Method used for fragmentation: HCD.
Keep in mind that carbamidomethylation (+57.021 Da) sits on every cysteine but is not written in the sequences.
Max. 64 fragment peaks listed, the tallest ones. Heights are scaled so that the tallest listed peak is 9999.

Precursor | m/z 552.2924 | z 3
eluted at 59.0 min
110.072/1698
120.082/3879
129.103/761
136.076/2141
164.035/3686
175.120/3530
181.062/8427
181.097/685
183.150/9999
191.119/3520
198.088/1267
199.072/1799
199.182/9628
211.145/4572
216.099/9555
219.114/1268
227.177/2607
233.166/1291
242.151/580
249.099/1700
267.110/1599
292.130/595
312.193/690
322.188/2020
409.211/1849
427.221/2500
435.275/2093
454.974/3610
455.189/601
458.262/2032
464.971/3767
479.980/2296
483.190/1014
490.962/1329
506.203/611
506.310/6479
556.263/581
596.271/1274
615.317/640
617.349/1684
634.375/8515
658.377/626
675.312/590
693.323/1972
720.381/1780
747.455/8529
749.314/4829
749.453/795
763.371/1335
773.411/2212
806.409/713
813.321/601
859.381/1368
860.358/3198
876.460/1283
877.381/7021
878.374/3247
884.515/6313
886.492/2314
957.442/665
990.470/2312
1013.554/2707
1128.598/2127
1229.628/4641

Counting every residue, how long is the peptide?
Its length is 14 residues.

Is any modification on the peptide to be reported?
No, there is none to report.

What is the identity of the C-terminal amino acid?
Arginine, symbol R.

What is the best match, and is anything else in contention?
#1 SQPLTDEHLQALFR (prob. 99%)

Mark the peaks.
imm(H) at 110.072 | imm(F) at 120.082 | y1 at 175.120 | b2-H2O at 198.088 | b2-NH3 at 199.072 | b2 at 216.099 | internal-PLT at 312.193 | y2 at 322.188 | b4-NH3 at 409.211 | internal-PLTD at 427.221 | y3 at 435.275 | y4 at 506.310 | internal-PLTDE at 556.263 | y10++ at 615.317 | y5-NH3 at 617.349 | y5 at 634.375 | internal-PLTDEH at 693.323 | y12++ at 720.381 | y6 at 747.455 | y7 at 884.515 | y8 at 1013.554 | y9 at 1128.598 | y10 at 1229.628

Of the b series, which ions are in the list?
b2.

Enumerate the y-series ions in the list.
y1, y2, y3, y4, y5, y6, y7, y8, y9, y10 and y12.